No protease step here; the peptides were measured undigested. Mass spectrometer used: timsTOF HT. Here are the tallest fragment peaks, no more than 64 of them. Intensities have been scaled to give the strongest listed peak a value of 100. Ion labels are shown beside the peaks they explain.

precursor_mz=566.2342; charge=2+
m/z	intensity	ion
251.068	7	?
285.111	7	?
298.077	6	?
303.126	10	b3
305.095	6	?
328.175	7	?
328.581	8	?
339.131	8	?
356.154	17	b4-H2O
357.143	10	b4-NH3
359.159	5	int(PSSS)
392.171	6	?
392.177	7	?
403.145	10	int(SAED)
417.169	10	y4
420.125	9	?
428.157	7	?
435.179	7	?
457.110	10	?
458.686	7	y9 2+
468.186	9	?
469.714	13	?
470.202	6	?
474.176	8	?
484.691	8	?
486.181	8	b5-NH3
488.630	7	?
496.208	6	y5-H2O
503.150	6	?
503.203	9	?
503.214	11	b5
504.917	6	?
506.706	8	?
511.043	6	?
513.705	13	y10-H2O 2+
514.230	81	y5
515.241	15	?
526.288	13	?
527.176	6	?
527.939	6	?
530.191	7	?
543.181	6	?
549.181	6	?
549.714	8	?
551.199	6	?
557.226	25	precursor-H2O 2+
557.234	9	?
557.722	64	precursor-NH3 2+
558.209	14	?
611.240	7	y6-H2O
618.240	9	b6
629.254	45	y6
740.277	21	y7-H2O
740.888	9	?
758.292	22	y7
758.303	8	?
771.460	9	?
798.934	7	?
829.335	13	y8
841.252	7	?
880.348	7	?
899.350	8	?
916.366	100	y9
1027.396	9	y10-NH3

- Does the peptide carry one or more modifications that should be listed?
  Negative.

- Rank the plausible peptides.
  SQSAEDPSSSH
Reliability: near certain